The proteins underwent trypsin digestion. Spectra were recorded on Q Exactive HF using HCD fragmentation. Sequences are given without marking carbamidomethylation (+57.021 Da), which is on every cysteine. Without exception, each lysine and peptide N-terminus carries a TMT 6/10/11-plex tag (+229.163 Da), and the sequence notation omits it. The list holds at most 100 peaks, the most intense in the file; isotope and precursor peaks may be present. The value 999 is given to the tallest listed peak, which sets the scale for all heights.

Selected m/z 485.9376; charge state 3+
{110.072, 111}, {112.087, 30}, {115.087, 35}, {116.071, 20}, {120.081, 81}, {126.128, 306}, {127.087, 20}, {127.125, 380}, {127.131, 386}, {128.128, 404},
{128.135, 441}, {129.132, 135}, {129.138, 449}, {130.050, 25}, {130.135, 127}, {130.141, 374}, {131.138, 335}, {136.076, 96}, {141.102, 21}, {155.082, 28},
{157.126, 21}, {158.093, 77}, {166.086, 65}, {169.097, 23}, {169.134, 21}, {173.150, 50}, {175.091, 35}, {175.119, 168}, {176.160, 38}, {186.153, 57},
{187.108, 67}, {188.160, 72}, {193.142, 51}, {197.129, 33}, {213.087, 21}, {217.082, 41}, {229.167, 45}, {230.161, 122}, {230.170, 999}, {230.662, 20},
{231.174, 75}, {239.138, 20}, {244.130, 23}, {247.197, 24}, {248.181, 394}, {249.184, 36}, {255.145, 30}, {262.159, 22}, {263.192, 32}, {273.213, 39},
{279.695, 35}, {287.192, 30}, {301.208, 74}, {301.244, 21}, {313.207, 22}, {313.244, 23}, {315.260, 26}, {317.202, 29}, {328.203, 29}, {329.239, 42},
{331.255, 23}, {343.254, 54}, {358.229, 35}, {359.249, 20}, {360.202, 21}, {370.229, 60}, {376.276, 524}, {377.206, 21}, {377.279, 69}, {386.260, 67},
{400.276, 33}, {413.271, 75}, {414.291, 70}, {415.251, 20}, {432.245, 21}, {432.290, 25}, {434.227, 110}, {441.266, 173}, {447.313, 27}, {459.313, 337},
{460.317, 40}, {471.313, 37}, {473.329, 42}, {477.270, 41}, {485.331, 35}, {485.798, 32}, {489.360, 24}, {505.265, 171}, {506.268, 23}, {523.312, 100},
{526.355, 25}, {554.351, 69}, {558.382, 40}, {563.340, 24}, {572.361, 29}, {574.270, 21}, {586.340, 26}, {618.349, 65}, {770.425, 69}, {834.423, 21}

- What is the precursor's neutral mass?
  It is 1454.791 Da, since (m/z − 1.00728) × 3 gives that value.

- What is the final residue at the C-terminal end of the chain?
  That is lysine (K).

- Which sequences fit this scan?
  M[+15.9949]GALTDVM[+15.9949]K
P(correct): 0.99
Other contenders: none found

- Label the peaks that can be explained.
  whole tag 230.170, y1 376.276, tag reporter 129.138, tag reporter 128.135, tag reporter 128.128, tag reporter 127.131, tag reporter 127.125, tag reporter 130.141, y2-CH4SO 459.313, tag reporter 131.138, tag reporter 126.128, b3-CH4SO 441.266, b3 505.265, tag reporter 129.132, tag reporter 130.135, y2-CH4SO^2+ 230.161, b2 434.227, y2 523.312, whole tag iso1 231.174, y1 iso1 377.279, b6-CH4SO 770.425, b4-CH4SO 554.351, b4 618.349, b2-CH4SO 370.229, a3 477.270, y2-CH4SO iso1 460.317, y3-CH4SO 558.382, b3 iso1 506.268, y2^2+ 262.159, b1 377.206, y4-H2O^2+ 360.202, b6 834.423, y2-CH4SO^2+ iso1 230.662, y1-NH3 359.249

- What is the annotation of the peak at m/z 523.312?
  m/z 523.312 is labelled y2, which refers to the last 2 residues (MK), charge 1+.

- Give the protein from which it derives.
  O-methyltransferase domain-containing protein (EHUX00137_LOCUS26826, A0A6V2SX76), residues 161 to 169; it is shared, with other genes numbering 2.

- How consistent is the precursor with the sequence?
  A theoretical m/z of 485.9366 puts the error at +2.1 ppm.